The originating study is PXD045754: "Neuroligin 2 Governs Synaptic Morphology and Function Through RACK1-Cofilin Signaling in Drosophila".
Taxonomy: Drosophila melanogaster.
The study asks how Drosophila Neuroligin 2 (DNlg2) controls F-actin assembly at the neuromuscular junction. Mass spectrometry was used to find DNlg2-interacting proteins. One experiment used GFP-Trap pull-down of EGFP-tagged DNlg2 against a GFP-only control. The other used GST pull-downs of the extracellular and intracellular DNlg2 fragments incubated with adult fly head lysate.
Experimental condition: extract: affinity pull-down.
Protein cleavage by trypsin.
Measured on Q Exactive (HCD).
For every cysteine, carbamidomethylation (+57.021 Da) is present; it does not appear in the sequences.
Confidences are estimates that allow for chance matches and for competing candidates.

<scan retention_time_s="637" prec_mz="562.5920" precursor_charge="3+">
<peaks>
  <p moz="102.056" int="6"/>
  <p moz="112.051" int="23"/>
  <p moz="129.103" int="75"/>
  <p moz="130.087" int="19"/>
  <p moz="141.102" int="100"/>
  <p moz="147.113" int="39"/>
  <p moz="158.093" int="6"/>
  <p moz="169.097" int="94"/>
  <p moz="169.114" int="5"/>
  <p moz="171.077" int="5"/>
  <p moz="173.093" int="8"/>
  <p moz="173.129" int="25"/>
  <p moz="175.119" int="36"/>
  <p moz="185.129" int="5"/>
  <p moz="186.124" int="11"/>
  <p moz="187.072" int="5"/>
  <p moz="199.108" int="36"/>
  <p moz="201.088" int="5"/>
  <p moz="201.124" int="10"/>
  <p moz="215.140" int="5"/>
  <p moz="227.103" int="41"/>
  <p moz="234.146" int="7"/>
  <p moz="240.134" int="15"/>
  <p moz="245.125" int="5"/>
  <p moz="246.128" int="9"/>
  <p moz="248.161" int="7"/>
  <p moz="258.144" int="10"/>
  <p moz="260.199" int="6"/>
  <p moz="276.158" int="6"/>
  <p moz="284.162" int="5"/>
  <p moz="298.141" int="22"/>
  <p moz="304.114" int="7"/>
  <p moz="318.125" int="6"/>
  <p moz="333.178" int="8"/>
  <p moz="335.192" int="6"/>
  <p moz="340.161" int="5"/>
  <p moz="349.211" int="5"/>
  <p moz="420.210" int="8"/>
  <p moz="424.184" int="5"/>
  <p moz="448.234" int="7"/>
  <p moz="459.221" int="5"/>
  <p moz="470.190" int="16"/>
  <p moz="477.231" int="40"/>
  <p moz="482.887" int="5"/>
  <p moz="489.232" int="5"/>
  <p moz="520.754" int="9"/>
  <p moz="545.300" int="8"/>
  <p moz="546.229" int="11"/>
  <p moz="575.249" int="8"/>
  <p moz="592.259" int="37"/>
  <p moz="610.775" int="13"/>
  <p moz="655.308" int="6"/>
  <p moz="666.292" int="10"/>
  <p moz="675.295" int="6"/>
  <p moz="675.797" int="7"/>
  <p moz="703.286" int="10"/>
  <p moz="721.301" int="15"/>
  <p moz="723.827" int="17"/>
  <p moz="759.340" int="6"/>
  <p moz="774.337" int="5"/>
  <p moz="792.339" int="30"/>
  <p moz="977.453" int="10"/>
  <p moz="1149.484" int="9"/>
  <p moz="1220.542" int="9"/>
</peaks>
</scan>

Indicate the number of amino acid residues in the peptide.
The peptide is 18 residues long.

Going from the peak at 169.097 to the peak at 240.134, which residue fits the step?
Gap of 71.037 observed, consistent with residue mass 71.037 for alanine (A).

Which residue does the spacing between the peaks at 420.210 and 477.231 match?
The residue mass of glycine (G) is 57.021, which matches the gap of 57.021.

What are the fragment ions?
imm E 102.06, y1-H2O 129.10, y1-NH3 130.09, a2 141.10, y1 147.11, b2 169.10, EA-CO internal 173.09, GK internal 186.12, GE internal 187.07, PE-CO internal 199.11, EA internal 201.09, PE internal 227.10, b3 240.13, y2-H2O 258.14, y2 276.16, APE internal 298.14, y3 333.18, y4 420.21, y5-H2O 459.22, PEAGD internal 470.19, y5 477.23, y15+++ 482.89, y10++ 489.23, y6 592.26, y13++ 610.78, y14-H2O++ 666.29, y14++ 675.30, y14++ M+1 675.80, y7-H2O 703.29, y7 721.30, y15++ 723.83, y16++ 759.34, y8 792.34, y10 977.45, y13 1220.54

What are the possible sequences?
APAPEAGDGKAEN(+0.98)GSGEK (almost certain, 99%)